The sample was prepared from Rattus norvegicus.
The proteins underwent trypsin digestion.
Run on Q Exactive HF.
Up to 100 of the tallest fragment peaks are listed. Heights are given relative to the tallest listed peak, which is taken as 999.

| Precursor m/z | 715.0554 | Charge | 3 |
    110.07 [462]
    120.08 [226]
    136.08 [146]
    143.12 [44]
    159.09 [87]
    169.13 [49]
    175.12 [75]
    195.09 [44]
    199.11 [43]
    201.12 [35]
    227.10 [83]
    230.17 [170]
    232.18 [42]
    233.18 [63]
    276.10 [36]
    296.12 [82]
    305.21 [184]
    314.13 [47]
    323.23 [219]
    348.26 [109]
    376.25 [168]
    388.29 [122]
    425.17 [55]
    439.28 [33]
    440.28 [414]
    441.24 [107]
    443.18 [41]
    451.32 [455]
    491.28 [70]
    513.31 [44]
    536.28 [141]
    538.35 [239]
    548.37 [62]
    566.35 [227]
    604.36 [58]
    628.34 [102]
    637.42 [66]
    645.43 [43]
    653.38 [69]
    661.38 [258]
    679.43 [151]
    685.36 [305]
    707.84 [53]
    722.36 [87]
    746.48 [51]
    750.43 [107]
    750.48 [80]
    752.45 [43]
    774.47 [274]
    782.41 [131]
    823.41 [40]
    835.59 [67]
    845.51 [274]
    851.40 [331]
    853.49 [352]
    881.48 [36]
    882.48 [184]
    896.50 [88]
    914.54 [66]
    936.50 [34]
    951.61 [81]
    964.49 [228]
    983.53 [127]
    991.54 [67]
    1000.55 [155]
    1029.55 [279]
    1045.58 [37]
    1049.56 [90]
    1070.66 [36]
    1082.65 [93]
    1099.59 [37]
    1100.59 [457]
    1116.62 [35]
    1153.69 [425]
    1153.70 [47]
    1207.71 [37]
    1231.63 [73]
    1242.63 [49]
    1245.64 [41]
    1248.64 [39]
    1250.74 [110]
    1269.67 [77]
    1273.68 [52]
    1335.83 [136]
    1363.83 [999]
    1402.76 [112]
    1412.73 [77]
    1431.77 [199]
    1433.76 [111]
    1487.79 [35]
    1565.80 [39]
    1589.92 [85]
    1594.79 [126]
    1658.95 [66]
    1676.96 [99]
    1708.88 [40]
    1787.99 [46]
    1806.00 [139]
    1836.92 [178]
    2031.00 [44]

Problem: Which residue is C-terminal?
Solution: That is lysine (K).

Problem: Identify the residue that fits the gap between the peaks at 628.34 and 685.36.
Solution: They sit 57.02 apart, and that matches glycine (G) (residue mass 57.02).

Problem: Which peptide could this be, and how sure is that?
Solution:
1. (tmtpro)-AHDGPVFAMYALDK(tmtpro) (secure)

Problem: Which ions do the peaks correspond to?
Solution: imm(H) = 110.07; y1 = 451.32; a6 = 853.49; b4 = 685.36; y2 = 566.35; imm(F) = 120.08; whole tag = 305.21; b1 = 376.25; y3 = 679.43; imm(Y) = 136.08; b5 = 782.41; a1 = 348.26; b6^2 = 441.24; b3 = 628.34; y5-NH3 = 896.50; y4 = 750.48; b2 = 513.31; y8-NH3 = 1245.64; b8 = 1099.59; b6 = 881.48

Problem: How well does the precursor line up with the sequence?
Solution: The m/z calculates to 715.0549, so the error is +0.7 ppm.

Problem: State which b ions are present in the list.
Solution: b1, b2, b3, b4, b5, b6 and b8.